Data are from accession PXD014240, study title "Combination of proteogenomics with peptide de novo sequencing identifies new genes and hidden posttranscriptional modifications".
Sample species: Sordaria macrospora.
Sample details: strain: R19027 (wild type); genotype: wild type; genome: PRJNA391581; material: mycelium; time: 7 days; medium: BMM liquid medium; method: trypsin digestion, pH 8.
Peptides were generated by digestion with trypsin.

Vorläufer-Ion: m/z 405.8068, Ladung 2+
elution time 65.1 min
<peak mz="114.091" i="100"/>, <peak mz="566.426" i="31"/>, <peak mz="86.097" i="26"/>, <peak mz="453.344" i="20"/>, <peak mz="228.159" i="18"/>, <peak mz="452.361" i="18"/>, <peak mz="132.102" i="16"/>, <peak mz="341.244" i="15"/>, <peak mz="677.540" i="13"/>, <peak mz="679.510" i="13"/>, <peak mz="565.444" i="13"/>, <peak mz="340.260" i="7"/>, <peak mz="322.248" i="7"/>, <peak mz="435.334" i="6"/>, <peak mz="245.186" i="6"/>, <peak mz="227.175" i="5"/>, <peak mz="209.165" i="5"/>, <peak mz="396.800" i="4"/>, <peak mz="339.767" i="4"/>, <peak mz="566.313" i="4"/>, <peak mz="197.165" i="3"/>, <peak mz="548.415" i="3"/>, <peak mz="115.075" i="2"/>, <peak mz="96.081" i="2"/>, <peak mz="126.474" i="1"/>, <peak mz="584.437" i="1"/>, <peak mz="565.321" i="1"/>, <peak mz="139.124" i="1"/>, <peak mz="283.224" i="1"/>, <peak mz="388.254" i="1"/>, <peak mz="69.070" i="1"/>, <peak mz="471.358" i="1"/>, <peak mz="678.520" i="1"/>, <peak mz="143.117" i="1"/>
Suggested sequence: IIIIIIL (confidence 0.30); alternatively IIIIILL (confidence 0.30); alternatively IIIILLL (confidence 0.30)
Precursor neutral mass: 809.599 Da
Labelled peaks (first sequence):
- imm(L/I), 86.097
- y1-H2O, 114.091
- y1, 132.102
- b2-H2O, 209.165
- b2, 227.175
- y2, 245.186
- b3-H2O, 322.248
- b3, 340.260
- precursor-H2O++, 396.800
- b4-H2O, 435.334
- b4, 453.344
- y4, 471.358
- b5-H2O, 548.415
- b5, 566.426
- y5, 584.437
- b6, 679.510